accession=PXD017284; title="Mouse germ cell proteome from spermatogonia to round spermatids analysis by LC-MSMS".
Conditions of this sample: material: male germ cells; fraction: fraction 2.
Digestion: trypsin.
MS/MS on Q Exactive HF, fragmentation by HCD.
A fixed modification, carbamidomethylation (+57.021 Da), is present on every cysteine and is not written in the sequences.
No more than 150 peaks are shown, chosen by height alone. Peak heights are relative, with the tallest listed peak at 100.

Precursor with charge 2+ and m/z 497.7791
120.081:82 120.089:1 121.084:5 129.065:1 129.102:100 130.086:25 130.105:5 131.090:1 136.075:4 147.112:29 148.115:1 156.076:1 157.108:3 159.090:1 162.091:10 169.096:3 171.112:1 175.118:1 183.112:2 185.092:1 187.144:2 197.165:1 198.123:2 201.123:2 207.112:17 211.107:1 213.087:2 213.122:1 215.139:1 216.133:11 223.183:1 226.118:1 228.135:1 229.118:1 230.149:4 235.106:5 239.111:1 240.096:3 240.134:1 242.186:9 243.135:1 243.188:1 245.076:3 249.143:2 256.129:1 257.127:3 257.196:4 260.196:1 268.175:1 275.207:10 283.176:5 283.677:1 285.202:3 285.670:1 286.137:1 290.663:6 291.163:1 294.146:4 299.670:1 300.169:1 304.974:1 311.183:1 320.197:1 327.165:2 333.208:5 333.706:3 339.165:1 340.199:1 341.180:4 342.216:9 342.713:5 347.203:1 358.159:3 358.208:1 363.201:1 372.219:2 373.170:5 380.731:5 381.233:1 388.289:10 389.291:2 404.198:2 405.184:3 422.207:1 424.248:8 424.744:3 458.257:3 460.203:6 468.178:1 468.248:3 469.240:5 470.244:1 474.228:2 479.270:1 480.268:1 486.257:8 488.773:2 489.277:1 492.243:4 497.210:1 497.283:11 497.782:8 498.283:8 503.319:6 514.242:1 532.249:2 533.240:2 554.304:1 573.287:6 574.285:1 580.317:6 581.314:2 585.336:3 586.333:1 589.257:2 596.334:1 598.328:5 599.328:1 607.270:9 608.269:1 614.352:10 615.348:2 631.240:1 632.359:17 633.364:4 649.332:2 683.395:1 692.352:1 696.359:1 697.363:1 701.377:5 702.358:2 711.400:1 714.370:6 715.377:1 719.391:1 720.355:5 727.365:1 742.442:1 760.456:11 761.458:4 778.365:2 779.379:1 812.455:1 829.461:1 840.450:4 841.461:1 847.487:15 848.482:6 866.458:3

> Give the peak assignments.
{"147.11": "y1 +K", "275.21": "y2 +K", "388.29": "y3 +L", "503.32": "y4 +D", "632.36": "y5 +E", "760.46": "y6 +K", "380.73": "y6++", "847.49": "y7 +S", "424.25": "y7++", "235.11": "b2 +FS", "363.20": "b3 +K", "492.24": "b4 +E", "607.27": "b5 +D", "720.36": "b6 +L", "129.10": "y1-H2O", "130.09": "y1-NH3", "257.20": "y2-H2O", "614.35": "y5-H2O", "742.44": "y6-H2O", "372.22": "y6-NH3++", "474.23": "b4-H2O", "589.26": "b5-H2O", "207.11": "a2", "488.77": "precursor-H2O++", "497.78": "precursor++", "198.12": "internal-SK-H2O", "201.12": "internal-DL-CO", "216.13": "internal-SK", "229.12": "internal-DL", "242.19": "internal-LK", "245.08": "internal-ED", "358.16": "internal-EDL", "373.17": "internal-KED", "460.20": "internal-SKED", "486.26": "internal-KEDL", "120.08": "imm(F)", "121.08": "imm(F) isotope", "130.11": "y1-H2O isotope", "131.09": "y1-NH3 isotope", "148.12": "y1 isotope", "243.19": "internal-LK isotope", "381.23": "y6++ isotope", "389.29": "y3 isotope", "489.28": "precursor-H2O++ isotope", "498.28": "precursor++ isotope", "608.27": "b5 isotope", "633.36": "y5 isotope", "761.46": "y6 isotope"}

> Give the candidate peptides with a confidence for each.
{"FSKEDLKK": "99%"}
Likely co-fragmented peptide: RKPDTIEVQQM[Oxidation]K (3+), giving b2 285.20, y2 294.15, y3 422.21, b4 497.28, b5 598.33, y5 649.33, b7 840.45